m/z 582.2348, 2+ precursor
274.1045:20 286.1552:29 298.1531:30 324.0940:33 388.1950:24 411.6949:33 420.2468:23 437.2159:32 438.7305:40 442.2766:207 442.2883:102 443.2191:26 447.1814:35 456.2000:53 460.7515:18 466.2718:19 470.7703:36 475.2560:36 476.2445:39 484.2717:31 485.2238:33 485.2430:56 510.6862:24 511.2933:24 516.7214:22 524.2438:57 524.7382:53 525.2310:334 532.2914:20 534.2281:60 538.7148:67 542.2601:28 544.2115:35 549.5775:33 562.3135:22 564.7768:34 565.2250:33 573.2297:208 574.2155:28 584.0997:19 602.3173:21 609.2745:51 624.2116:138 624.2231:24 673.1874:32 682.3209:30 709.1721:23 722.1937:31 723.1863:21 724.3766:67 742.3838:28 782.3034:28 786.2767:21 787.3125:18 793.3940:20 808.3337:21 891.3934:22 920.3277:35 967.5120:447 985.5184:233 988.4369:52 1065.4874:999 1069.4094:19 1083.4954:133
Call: SRSGS(ph)S(ph)PGLR
Confidence: leaning
Other candidates: S(ph)RSGSS(ph)PGLR - doubtful; SRS(ph)GSS(ph)PGLR - doubtful
Positional isomers that this scan does not fully resolve.
Source protein: Serine/arginine repetitive matrix protein 2 (SRRM2, Q9UQ35); Taxon: Homo sapiens; Measured neutral mass: 1162.455 Da
Fragment assignments (first sequence): 388.20 (b4), 442.28 (y4), 511.29 (y5-H3PO4), 538.71 (y9²⁺), 573.23 (parent-H2O²⁺), 609.27 (y5), 624.21 (b6-H3PO4), 722.19 (b6), 920.33 (y8)

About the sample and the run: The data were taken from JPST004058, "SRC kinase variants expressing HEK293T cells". The sample was taken from Homo sapiens. Recorded for this sample: strain: HEK293T; material: cell lysate; extract: TiO2 phosphopeptide enrichment. Cleavage enzyme: trypsin.